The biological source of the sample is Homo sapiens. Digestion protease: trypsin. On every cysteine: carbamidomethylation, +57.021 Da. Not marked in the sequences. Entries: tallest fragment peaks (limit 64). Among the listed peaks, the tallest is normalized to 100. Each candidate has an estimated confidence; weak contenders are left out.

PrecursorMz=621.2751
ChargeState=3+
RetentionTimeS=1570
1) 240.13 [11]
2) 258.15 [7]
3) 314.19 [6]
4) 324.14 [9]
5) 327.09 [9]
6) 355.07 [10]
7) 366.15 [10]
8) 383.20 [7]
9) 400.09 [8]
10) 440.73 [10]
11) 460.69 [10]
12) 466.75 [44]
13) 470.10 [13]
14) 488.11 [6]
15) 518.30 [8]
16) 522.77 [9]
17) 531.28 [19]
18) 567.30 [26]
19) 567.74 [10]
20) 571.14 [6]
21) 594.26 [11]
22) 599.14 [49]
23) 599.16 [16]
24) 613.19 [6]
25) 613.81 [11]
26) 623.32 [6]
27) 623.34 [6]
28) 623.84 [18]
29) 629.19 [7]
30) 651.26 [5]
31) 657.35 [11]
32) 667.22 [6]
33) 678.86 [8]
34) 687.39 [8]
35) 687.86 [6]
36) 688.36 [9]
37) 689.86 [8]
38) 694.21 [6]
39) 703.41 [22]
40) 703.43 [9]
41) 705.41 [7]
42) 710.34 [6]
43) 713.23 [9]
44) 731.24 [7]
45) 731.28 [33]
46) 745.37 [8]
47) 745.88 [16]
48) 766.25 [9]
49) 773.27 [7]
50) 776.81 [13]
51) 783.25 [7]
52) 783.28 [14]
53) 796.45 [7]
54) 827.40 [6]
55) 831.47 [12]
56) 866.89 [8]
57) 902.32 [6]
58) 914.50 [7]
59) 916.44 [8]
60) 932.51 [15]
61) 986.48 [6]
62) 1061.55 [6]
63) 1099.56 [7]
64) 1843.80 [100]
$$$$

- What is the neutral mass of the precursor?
  Mass (neutral) 1860.803 Da, computed as (m/z − 1.00728) × 3.

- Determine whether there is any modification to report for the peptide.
  Yes, it has phosphorylation on Y2.

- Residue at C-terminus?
  That is lysine (K).

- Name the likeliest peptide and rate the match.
  EY(ph)DELAETQGKLEEK
Assignment confidence: 99%

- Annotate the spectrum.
  258.15 -> y2-H2O+; 355.07 -> b2-H2O+; 466.75 -> y8++; 470.10 -> b3-H2O+; 488.11 -> b3+; 522.77 -> y9-NH3++; 531.28 -> y9++; 599.14 -> b4-H2O+; 623.34 -> y11++; 678.86 -> y12-H2O++; 687.86 -> y12++; 688.36 -> y12++ 13C; 703.41 -> y6+; 745.37 -> y13++; 783.25 -> b6-H2O+; 831.47 -> y7+; 866.89 -> y14++; 914.50 -> y8-H2O+; 932.51 -> y8+; 1061.55 -> y9+

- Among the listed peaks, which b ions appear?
  b3.